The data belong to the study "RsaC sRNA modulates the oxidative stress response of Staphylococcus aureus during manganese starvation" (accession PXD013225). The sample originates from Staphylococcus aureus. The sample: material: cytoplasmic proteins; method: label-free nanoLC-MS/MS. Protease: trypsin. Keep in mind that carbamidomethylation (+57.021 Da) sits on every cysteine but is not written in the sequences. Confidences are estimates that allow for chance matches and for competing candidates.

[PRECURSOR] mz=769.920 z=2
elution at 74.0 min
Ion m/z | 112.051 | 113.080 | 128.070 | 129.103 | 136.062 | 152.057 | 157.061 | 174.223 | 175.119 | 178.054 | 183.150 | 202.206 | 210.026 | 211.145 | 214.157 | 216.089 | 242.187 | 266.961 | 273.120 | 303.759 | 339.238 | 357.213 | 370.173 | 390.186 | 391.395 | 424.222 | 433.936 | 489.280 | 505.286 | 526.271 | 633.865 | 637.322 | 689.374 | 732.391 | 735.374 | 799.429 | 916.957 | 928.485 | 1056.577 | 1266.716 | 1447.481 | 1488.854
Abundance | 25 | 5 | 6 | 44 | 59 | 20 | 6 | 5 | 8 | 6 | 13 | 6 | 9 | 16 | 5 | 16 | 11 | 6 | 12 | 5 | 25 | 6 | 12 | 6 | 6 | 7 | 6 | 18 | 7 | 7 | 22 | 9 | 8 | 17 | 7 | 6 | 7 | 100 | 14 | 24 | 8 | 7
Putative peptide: GSQPLKPLNDSNLR
Confidence: fairly confident, 90%
Also possible: none in contention
Molecular formula: C65H111N21O22
Monoisotopic mass: 1537.8213 Da
Backbone bonds with an ion: 6 of 13
Measured neutral mass: 1537.825 Da
Residues the ladder does not order: G1-Q3, P7-D10, S11-L13
Peak annotations: 175.12 [y1] | 489.28 [y4] | 928.49 [y8] | 1056.58 [y9] | 1266.72 [y11] | 633.87 [y11++] | 273.12 [b3] | 370.17 [b4] | 689.37 [y12-NH3++] | 339.24 [internal PLK]